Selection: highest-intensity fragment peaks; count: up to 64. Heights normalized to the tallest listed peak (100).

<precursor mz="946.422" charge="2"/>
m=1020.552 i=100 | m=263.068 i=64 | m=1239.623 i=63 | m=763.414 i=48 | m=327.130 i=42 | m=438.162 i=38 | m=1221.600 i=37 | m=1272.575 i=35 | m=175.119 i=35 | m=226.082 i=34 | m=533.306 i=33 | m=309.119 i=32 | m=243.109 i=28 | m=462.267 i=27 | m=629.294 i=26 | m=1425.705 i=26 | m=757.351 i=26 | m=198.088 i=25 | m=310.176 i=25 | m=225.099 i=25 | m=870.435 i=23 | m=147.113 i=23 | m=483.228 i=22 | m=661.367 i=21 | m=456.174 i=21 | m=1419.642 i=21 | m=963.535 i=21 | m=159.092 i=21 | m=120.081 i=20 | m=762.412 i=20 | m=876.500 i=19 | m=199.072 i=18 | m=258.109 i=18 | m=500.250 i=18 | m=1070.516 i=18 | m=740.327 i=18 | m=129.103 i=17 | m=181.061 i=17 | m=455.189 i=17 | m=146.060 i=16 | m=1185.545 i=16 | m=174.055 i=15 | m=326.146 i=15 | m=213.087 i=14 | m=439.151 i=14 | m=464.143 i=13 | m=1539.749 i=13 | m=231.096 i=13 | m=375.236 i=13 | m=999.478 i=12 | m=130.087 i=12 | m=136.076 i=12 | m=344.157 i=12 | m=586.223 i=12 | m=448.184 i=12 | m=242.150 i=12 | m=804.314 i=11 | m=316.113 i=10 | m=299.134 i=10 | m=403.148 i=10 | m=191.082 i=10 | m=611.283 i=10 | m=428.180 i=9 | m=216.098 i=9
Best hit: QNTEFSDAEIQEW[Trp->Kynurenin]YK
Certainty: probable
Competing matches: n/a
Calculated mass: 1890.8272 Da | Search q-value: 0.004 | Organism: Spodoptera frugiperda | Precursor neutral mass: 1890.829 Da
Labelled peaks: 327.130 b3-17; 1272.575 y10; 226.082 b2-17; 243.109 b2; 629.294 y4; 757.351 y5; 310.176 y2; 225.099 b2-18; 870.435 y6; 147.113 y1; 483.228 y3-17; 456.174 b4-17; 1419.642 y11; 159.092 imm. W; 120.081 imm. F; 500.250 y3; 1070.516 y8; 740.327 y5-17; 129.103 y1-18; 455.189 b4-18; 1185.545 y9; 326.146 b3-18; 999.478 y7; 130.087 y1-17; 136.076 imm. Y; 344.157 b3; 448.184 internal QEW[Trp->Kynurenin]; 804.314 b7-18; 316.113 internal DAE; 403.148 internal SDAE; 611.283 y4-18

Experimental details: Organisms in this study: Spodoptera frugiperda and Trichoplusia ni. The proteins had been digested by trypsin. Fragment m/z values are singly charged equivalents where a charge could be assigned, and as recorded otherwise.